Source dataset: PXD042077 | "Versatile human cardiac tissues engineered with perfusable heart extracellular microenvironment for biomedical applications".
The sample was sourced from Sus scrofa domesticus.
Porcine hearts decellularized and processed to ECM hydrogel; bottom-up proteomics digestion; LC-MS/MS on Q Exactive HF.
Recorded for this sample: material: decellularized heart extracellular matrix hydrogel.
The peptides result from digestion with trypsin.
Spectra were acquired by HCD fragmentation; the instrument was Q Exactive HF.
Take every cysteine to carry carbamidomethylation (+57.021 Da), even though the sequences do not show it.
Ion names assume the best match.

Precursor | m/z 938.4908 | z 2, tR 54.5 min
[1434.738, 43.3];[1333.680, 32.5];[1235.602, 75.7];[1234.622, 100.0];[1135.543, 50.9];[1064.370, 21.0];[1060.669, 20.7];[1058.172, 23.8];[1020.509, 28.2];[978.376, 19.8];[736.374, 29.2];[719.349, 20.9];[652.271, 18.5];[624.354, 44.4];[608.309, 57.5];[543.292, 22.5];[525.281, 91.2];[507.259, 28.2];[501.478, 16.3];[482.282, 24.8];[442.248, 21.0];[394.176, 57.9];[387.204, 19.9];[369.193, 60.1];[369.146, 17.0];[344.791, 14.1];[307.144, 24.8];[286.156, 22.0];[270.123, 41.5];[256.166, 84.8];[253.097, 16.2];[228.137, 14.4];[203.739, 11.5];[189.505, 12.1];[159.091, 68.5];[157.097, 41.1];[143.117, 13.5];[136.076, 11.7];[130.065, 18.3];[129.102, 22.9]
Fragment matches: {"307.144": "y2", "394.176": "y3", "507.259": "y4", "608.309": "y5", "736.374": "y6", "1020.509": "y9", "1135.543": "y10", "1234.622": "y11", "1333.680": "y12", "1434.738": "y13", "157.097": "b1", "256.166": "b2", "442.248": "b3", "543.292": "b4", "719.349": "y6-NH3", "525.281": "b4-H2O", "624.354": "b5-H2O", "129.102": "a1", "228.137": "int(VQ)", "286.156": "int(VW)", "369.193": "int(VWT-H2O)", "387.204": "int(VWT)", "159.091": "imm(W)"}
Assignment: [+43.0058]-LVWTVVDANVQTLSCK
Chance of being right: 90%
Molecular formula: C82H134N22O26S
Precursor error: +5.9 ppm
Intensity explained: 72%
Precursor neutral mass: 1874.967 Da